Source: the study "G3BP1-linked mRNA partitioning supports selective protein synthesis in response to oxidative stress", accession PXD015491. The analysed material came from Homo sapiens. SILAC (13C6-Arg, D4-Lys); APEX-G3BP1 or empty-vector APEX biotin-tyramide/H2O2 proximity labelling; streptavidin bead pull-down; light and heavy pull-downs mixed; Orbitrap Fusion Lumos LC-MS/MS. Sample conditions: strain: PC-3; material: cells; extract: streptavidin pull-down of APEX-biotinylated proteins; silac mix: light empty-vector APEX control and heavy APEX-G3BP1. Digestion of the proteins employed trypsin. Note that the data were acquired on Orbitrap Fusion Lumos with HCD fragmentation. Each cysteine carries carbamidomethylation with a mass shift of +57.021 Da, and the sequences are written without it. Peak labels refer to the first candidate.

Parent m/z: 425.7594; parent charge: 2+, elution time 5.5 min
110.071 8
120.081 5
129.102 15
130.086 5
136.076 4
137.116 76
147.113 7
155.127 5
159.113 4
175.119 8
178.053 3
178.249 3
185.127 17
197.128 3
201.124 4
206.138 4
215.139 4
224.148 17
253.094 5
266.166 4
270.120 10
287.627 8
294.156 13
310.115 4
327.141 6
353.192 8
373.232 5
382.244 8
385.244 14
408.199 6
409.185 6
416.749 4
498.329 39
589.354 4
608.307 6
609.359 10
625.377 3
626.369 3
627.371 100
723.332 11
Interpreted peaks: 185.127 (y1 +R(+10.01)), 385.244 (y3 +TV), 498.329 (y4 +I), 627.371 (y5 +E), 382.244 (y6++ +K(+8.01)), 224.148 (b2 +SK(+8.01)), 353.192 (b3 +E), 609.359 (y5-H2O), 206.138 (b2-H2O), 197.128 (IT-H2O internal), 201.124 (TV internal), 215.139 (IT internal)
Best hit: SK(+8.01)EITVR(+10.01), probability 0.99
Intensity explained: 49%
Cleavages seen: 5 of 6
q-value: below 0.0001
Protein: Probable ATP-dependent RNA helicase DDX5 (DDX5, P17844)
Taxon: Homo sapiens
Measured neutral mass: 849.504 Da